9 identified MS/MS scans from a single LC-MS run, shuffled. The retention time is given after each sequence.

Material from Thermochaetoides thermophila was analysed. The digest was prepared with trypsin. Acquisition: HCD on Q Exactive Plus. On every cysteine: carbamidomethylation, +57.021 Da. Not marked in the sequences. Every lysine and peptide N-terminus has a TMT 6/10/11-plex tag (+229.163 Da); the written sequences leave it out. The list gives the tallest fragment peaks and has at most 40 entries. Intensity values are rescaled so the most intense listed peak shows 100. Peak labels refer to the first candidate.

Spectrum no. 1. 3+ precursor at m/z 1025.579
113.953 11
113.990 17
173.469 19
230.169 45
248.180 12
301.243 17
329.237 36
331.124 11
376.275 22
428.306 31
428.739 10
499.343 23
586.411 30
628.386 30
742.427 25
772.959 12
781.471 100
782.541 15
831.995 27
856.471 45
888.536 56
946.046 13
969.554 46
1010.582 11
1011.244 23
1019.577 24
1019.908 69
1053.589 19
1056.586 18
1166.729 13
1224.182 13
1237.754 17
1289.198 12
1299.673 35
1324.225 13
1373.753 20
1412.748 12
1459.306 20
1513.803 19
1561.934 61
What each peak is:
  376.275 y(1)
  586.411 y(3)
  1237.754 y(11)
  1561.934 y(15)
  781.471 y(15)(2+)
  831.995 y(16)(2+)
  888.536 y(17)(2+)
  946.046 y(18)(2+)
  1053.589 y(20)(2+)
  1224.182 y(23)(2+)
  1324.225 y(25)(2+)
  1373.753 y(26)(2+)
  329.237 b(1)
  428.306 b(2)
  499.343 b(3)
  628.386 b(4)
  742.427 b(5)
  856.471 b(6)
  969.554 b(7)
  1056.586 b(8)
  1299.673 b(10)
  1412.748 b(11)
  1513.803 b(12)
  772.959 y(15)-NH3(2+)
  301.243 a(1)
  1019.577 p-H2O(3+)
  1019.908 p-NH3(3+)
  331.124 internal-SQD
  230.169 intact tag
Candidate peptides:
  VVAENNLSQDLTPGGIAGGGGRPVPIK, probability 99%
Eluted at 24.3 min

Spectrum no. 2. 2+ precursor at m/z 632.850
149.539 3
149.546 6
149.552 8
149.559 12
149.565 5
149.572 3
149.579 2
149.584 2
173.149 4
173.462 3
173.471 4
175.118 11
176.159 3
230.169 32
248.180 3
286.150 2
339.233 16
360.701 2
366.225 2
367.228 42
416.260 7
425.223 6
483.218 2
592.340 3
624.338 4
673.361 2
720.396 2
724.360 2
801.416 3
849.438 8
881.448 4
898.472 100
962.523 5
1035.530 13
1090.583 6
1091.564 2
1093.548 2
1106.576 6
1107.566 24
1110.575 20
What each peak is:
  175.118 y(1)
  416.260 y(3)
  673.361 y(5)
  801.416 y(6)
  898.472 y(7)
  367.228 b(1)
  592.340 b(3)
  720.396 b(4)
  360.701 b(4)(2+)
  849.438 b(5)
  425.223 b(5)(2+)
  962.523 b(6)
  1090.583 b(7)
  286.150 y(2)-NH3
  881.448 y(7)-NH3
  339.233 a(1)
  624.338 p-NH3(2+)
  483.218 internal-PQQE
  724.360 internal-PQQELQ
  230.169 intact tag
Candidate peptides:
  HPQQELQR, probability 99%
Eluted at 6.5 min

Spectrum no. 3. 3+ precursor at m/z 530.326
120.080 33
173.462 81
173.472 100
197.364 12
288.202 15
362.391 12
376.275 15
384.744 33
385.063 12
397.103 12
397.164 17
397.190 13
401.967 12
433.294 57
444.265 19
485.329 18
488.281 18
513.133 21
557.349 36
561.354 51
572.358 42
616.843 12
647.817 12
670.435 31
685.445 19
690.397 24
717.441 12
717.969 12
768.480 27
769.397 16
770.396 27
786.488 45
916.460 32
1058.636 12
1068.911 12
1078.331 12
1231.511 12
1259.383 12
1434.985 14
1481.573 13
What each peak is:
  376.275 y(1)
  433.294 y(2)
  561.354 y(3)
  690.397 y(4)
  485.329 b(3)
  572.358 b(4)
  685.445 b(5)
  786.488 b(6)
  768.480 b(6)-H2O
Candidate peptides:
  LAASITLEQGK, probability 99%
Apparently also in the isolation window: VDLIFGSHAELR (3+), giving y(2) 288.202, b(2) 444.265, y(4) 488.281, b(3) 557.349, b(4) 670.435, y(7) 769.397, y(8) 916.460
Eluted at 39.4 min

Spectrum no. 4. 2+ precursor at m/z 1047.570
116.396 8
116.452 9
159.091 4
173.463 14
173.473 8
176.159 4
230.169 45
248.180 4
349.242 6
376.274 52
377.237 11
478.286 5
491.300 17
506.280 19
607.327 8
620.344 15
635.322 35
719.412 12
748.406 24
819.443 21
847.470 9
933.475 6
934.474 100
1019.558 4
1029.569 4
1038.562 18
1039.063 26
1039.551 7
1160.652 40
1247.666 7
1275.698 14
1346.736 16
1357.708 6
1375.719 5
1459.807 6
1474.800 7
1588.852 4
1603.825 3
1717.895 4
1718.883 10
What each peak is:
  376.274 y(1)
  491.300 y(2)
  620.344 y(3)
  719.412 y(4)
  847.470 y(5)
  1275.698 y(9)
  1346.736 y(10)
  1459.807 y(11)
  1588.852 y(12)
  1717.895 y(13)
  377.237 b(1)
  506.280 b(2)
  635.322 b(3)
  748.406 b(4)
  819.443 b(5)
  934.474 b(6)
  1160.652 b(8)
  1247.666 b(9)
  1375.719 b(10)
  1474.800 b(11)
  1603.825 b(12)
  1718.883 b(13)
  1029.569 y(7)-H2O
  1357.708 b(10)-H2O
  349.242 a(1)
  478.286 a(2)
  607.327 a(3)
  1038.562 p-H2O(2+)
  1039.063 p-NH3(2+)
  230.169 intact tag
Candidate peptides:
  FEELADIISQVEDK, probability 99%
Eluted at 36.7 min

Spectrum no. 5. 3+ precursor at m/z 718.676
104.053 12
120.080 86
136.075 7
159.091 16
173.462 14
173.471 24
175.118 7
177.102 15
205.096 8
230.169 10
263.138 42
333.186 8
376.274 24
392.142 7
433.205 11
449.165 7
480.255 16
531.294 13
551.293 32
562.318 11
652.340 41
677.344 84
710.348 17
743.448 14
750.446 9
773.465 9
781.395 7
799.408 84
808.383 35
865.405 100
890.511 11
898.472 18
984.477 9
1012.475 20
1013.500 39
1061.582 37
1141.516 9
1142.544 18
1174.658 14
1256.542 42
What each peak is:
  175.118 y(1)
  333.186 y(3)
  480.255 y(4)
  551.293 y(5)
  652.340 y(6)
  799.408 y(7)
  898.472 y(8)
  1013.500 y(9)
  1142.544 y(10)
  562.318 b(4)
  677.344 b(5)
  808.383 b(6)
  865.405 b(7)
  1012.475 b(8)
  1141.516 b(9)
  1256.542 b(10)
  781.395 y(7)-H2O
  984.477 a(8)
  177.102 internal-FG-CO
  205.096 internal-FG
  392.142 internal-FED
  449.165 internal-GFED
  104.053 immonium M
  120.080 immonium F
  230.169 intact tag
Candidate peptides:
  GFGADMGFEDVFTAFTGR, probability 99%
Eluted at 36.2 min

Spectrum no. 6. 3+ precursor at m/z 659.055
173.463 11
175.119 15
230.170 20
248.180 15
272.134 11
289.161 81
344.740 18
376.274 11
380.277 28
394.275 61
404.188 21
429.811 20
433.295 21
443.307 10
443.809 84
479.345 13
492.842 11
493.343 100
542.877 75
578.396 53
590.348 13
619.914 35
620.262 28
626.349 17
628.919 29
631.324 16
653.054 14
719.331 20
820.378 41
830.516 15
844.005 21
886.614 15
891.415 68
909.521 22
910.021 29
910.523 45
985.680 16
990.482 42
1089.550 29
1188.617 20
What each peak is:
  175.119 y(1)
  289.161 y(2)
  404.188 y(3)
  620.262 y(5)
  719.331 y(6)
  820.378 y(7)
  891.415 y(8)
  990.482 y(9)
  1089.550 y(10)
  1188.617 y(11)
  344.740 b(2)(2+)
  394.275 b(3)(2+)
  886.614 b(4)
  443.809 b(4)(2+)
  985.680 b(5)
  493.343 b(5)(2+)
  542.877 b(6)(2+)
  578.396 b(7)(2+)
  628.919 b(8)(2+)
  844.005 b(12)(2+)
  272.134 y(2)-NH3
  619.914 b(8)-H2O(2+)
  653.054 p-H2O(3+)
  230.170 intact tag
Candidate peptides:
  KTVVVVATVTDDNR, probability 99%
Eluted at 17.5 min

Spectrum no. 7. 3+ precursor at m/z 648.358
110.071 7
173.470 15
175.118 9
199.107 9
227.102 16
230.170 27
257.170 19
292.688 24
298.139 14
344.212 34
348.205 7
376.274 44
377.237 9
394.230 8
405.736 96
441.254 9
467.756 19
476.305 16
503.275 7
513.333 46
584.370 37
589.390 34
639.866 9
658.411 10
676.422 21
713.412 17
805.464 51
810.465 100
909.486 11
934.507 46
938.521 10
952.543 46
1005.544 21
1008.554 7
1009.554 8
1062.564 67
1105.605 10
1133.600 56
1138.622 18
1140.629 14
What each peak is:
  376.274 y(1)
  513.333 y(2)
  257.170 y(2)(2+)
  584.370 y(3)
  292.688 y(3)(2+)
  713.412 y(4)
  810.465 y(5)
  405.736 y(5)(2+)
  441.254 y(6)(2+)
  938.521 y(7)
  1009.554 y(8)
  377.237 b(1)
  476.305 b(2)
  589.390 b(3)
  676.422 b(4)
  805.464 b(5)
  934.507 b(6)
  1005.544 b(7)
  1062.564 b(8)
  1133.600 b(9)
  348.205 y(4)-H2O(2+)
  658.411 b(4)-H2O
  1105.605 a(9)
  199.107 internal-PE-CO
  227.102 internal-PE
  298.139 internal-APE
  110.071 immonium H
  230.170 intact tag
Candidate peptides:
  FVLSEEAGAPEAHK, probability 99%
Eluted at 20.2 min

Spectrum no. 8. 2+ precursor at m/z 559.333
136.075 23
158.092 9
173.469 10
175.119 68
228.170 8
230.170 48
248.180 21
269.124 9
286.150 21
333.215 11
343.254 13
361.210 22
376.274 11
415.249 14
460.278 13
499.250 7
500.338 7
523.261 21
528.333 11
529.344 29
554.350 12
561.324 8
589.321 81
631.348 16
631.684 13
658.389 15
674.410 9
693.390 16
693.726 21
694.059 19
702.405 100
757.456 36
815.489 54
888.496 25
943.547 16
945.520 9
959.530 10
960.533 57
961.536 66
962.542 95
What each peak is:
  175.119 y(1)
  529.344 y(4)
  658.389 y(5)
  757.456 y(6)
  361.210 b(1)
  460.278 b(2)
  589.321 b(3)
  702.405 b(4)
  815.489 b(5)
  943.547 b(6)
  158.092 y(1)-NH3
  286.150 y(2)-NH3
  333.215 a(1)
  561.324 a(3)
  674.410 a(4)
  230.170 intact tag
Candidate peptides:
  MVEIIQR, probability 85%
  MVELLQR, probability 10%
Eluted at 20.2 min

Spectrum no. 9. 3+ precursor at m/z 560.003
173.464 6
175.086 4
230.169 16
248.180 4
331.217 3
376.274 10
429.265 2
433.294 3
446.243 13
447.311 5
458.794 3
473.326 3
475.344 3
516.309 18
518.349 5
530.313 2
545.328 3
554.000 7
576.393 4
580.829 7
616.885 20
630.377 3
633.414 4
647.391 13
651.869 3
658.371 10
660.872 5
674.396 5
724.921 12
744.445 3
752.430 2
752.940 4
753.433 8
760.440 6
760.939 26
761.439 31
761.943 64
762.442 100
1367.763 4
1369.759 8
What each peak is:
  376.274 y(1)
  447.311 y(2)
  518.349 y(3)
  647.391 y(4)
  616.885 y(7)(2+)
  674.396 y(8)(2+)
  331.217 b(1)
  446.243 b(2)
  458.794 b(4)(2+)
  516.309 b(5)(2+)
  580.829 b(6)(2+)
  651.869 b(8)(2+)
  554.000 p-H2O(3+)
  230.169 intact tag
Candidate peptides:
  TDLKDEAAK, probability 99%
Eluted at 13.5 min